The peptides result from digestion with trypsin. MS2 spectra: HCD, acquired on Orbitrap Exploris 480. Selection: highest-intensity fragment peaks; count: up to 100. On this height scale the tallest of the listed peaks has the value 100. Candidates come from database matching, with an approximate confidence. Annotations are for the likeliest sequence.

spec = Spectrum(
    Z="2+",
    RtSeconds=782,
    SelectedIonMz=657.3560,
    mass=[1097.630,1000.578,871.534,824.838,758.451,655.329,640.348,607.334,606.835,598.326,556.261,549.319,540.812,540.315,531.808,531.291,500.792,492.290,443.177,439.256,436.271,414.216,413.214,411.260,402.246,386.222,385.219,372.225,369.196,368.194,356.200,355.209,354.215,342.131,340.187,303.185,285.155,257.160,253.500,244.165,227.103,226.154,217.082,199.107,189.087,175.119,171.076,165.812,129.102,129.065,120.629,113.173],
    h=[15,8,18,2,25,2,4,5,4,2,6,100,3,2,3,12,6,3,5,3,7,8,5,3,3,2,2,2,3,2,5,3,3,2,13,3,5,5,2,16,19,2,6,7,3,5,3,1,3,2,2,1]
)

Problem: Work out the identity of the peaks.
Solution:
- 175.119: y1
- 189.087: a2
- 199.107: internal-PE-28
- 217.082: b2
- 227.103: internal-PE
- 340.187: internal-PEL
- 342.131: internal-DPE
- 385.219: y3-17
- 402.246: y3
- 436.271: y7(2+)
- 439.256: internal-PELV
- 443.177: b4
- 500.792: y8(2+)
- 531.291: y4
- 540.315: y9-18(2+)
- 549.319: y9(2+)
- 556.261: b5
- 606.835: y10(2+)
- 607.334: y10(2+) isotope
- 655.329: b6
- 758.451: y6
- 871.534: y7
- 1000.578: y8
- 1097.630: y9

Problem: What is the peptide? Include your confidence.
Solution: TDPELVKENIR
Confidence in the match: almost certain
Alternatives: -

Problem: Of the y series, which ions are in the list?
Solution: y1, y3, y4, y6, y7, y8, y9 and y10.